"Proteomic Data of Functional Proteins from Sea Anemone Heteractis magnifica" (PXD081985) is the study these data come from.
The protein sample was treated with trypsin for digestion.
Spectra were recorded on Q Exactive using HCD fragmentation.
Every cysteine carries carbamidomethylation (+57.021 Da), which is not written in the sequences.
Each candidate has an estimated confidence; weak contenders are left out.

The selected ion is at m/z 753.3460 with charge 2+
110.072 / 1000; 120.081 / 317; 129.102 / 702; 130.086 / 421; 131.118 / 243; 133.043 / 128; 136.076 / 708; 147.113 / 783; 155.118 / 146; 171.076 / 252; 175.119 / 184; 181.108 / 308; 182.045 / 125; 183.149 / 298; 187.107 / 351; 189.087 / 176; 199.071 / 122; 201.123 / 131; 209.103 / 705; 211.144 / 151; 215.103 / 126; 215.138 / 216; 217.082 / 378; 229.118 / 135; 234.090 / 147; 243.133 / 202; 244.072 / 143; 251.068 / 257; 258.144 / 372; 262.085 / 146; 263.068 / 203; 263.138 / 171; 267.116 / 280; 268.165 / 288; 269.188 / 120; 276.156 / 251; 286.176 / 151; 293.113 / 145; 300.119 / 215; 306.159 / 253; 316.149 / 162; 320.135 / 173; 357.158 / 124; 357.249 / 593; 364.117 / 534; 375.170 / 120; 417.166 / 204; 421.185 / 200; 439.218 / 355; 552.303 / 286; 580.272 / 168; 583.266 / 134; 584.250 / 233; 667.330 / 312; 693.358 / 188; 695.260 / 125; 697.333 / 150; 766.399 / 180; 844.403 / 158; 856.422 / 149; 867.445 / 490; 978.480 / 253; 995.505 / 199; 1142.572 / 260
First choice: no reliable match